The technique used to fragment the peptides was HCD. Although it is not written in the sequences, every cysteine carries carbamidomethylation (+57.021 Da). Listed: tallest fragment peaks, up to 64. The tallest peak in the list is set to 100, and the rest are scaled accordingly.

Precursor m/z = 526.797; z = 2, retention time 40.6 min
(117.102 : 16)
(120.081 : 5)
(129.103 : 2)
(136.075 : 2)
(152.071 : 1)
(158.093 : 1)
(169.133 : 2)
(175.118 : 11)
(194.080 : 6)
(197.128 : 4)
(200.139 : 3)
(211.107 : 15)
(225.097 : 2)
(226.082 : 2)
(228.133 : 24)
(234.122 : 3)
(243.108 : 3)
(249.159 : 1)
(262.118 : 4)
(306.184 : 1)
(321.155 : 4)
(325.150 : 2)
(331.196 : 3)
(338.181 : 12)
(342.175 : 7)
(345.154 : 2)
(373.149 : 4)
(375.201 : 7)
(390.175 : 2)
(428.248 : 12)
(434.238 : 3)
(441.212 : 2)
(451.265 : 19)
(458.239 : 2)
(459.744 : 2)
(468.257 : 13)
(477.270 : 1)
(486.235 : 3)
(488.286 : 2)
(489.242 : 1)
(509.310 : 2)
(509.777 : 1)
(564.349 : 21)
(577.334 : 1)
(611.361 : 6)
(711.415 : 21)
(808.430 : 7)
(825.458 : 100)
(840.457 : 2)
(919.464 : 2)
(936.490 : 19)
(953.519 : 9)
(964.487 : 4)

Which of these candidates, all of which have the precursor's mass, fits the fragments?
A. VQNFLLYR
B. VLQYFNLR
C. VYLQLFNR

Answer: A

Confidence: confident, 99%
Interpreted peaks: 120.081: immonium F; 136.075: immonium Y; 158.093: y(1)-NH3; 175.118: y(1); 200.139: a(2); 211.107: b(2)-NH3; 228.133: b(2); 234.122: int(NF-CO); 243.108: int(QN); 262.118: int(NF); 321.155: y(2)-NH3; 325.150: b(3)-NH3; 338.181: y(2); 342.175: b(3); 375.201: int(NFL); 390.175: int(QNF); 434.238: y(3)-NH3; 451.265: y(3); 488.286: int(NFLL); 489.242: b(4); 564.349: y(4); 711.415: y(5); 808.430: y(6)-NH3; 825.458: y(6); 936.490: y(7)-NH3; 953.519: y(7)